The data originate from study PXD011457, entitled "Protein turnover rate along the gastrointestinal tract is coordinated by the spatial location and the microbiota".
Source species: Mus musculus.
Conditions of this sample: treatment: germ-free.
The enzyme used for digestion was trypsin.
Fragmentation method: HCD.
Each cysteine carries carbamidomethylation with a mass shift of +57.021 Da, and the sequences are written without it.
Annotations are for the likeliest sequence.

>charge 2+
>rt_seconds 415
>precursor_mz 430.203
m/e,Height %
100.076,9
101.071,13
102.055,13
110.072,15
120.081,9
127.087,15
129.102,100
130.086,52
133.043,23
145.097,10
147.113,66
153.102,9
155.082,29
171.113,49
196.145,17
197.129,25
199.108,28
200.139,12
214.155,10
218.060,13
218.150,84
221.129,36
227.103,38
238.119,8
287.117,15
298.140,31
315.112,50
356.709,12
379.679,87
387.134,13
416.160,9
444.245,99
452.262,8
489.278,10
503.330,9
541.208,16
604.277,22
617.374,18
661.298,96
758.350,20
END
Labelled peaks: {"y1 +K": 147.113, "y2 +A": 218.150, "y4 +PE": 444.245, "y5 +C": 604.277, "y6 +G": 661.298, "y7 +P": 758.350, "y7++": 379.679, "b2 +TP": 199.108, "b4 +GC": 416.160, "y1-H2O": 129.102, "y1-NH3": 130.086, "y2-H2O": 200.139, "b3-H2O": 238.119, "a2": 171.113, "internal PG-CO": 127.087, "internal PG": 155.082, "internal GC": 218.060, "internal PE": 227.103, "internal PEA": 298.140, "internal PGC": 315.112, "internal CPE": 387.134, "internal PGCPE": 541.208, "E immonium": 102.055, "C(cam) immonium": 133.043}
Likeliest peptide: TPGCPEAK
Est. probability: 99%
PTMs: only the fixed ones
Theoretical neutral mass: 858.3906 Da
Intensity explained: 81%
Bond coverage: 6 of 7
From protein: Breast carcinoma-amplified sequence 1 homolog (Bcas1, Q80YN3)
Residues: 156-163
Species: Mus musculus
Observed mass: 858.391 Da